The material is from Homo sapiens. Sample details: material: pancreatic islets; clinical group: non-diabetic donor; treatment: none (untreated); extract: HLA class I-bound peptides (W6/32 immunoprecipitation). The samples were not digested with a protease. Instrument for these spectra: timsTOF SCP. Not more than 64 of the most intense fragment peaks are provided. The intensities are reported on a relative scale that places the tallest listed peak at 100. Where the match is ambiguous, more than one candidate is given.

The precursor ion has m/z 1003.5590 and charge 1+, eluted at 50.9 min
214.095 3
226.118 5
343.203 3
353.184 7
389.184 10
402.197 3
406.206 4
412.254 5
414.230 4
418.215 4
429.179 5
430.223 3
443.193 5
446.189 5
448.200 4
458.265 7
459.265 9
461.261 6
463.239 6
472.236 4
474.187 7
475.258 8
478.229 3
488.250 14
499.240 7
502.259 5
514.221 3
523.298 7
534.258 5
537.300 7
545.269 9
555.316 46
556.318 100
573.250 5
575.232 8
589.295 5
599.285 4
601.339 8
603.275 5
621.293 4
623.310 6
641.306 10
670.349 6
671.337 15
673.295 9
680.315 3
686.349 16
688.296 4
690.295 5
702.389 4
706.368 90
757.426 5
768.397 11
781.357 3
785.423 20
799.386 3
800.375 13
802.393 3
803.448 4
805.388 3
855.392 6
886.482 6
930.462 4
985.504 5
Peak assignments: y6+ = 706.368; b5+ = 523.298; b6+ = 686.349; b7+ = 785.423; b8+ = 886.482; y4-H2O+ = 463.239; b7-NH3+ = 768.397; a7+ = 757.426; p-H2O+ = 985.504; internal PQY = 389.184; internal PQYV = 488.250; internal PQYVT = 589.295
Likeliest peptide: SPLPQYVTV
Probability correct: 0.99
Share of listed intensity explained: 31% | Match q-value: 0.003 | Protein match: YEATS domain-containing protein 2 (YEATS2, Q9ULM3) | Precursor neutral mass: 1002.552 Da